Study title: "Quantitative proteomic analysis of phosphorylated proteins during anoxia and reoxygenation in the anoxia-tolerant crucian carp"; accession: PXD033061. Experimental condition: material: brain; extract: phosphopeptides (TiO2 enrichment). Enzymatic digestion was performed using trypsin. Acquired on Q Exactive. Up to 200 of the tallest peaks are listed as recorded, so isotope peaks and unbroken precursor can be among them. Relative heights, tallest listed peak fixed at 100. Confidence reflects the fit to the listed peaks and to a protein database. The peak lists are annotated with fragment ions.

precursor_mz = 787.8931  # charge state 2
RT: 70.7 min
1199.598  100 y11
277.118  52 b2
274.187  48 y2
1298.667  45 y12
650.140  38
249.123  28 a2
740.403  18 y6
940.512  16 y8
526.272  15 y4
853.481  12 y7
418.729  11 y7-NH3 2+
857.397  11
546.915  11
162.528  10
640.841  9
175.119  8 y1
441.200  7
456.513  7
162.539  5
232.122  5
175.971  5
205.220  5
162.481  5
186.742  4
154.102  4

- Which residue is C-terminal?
  Residue: arginine (R).

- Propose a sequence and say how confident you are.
  FEVGSDSLTIHDVR (99%)

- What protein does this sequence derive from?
  Neural cell adhesion molecule L1 (LOC113071160, A0A6P6MW83, Carassius auratus), residues 590 to 603; number of other genes with the same peptide: 1.